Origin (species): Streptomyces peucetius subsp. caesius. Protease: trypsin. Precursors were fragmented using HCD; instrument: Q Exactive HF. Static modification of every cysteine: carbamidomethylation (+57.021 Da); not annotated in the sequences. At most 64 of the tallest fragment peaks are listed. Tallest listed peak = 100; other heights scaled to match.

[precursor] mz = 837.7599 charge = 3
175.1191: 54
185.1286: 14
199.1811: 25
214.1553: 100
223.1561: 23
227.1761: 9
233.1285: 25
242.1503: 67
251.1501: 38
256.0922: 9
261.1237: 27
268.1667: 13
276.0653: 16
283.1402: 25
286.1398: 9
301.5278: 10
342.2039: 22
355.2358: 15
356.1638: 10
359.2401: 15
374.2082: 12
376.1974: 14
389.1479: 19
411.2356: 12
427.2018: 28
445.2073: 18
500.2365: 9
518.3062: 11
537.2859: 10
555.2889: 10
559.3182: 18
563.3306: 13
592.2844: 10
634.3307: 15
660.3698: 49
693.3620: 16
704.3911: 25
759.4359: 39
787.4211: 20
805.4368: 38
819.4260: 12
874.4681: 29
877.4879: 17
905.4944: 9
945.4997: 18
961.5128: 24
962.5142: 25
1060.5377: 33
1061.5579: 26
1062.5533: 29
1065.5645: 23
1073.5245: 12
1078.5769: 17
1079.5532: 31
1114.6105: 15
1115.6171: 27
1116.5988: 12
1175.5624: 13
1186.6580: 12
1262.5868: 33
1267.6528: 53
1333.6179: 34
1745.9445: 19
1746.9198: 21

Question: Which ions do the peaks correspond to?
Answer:
m/z 175.1191: y1+ +R
m/z 359.2401: y3+ +AI
m/z 559.3182: y5+ +AE
m/z 660.3698: y6+ +T
m/z 759.4359: y7+ +V
m/z 874.4681: y8+ +D
m/z 945.4997: y9+ +A
m/z 1060.5377: y10+ +D
m/z 1175.5624: y11+ +D
m/z 1262.5868: y12+ +S
m/z 1333.6179: y13+ +A
m/z 251.1501: b2+ +HL
m/z 518.3062: b5+ +PVA
m/z 704.3911: b6+ +W
m/z 805.4368: b7+ +T
m/z 1065.5645: b9+ +PY
m/z 1073.5245: y20-H2O++
m/z 787.4211: b7-H2O+
m/z 223.1561: a2+
m/z 268.1667: internal PVA
m/z 286.1398: internal ADV
m/z 374.2082: internal PYL
m/z 555.2889: internal PVAWT

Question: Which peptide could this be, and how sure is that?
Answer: HLPVAWTPYLASDDADVTAEAIR [0.99]

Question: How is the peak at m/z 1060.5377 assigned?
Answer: The peak at m/z 1060.5377 belongs to y10+, i.e. the last 10 residues (DADVTAEAIR), charge 1+.

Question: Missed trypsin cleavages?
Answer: None were missed.

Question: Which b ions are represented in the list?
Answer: b2, b5, b6, b7 and b9.

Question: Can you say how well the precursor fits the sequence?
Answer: Calculated m/z: 837.7553; error: +5.5 ppm.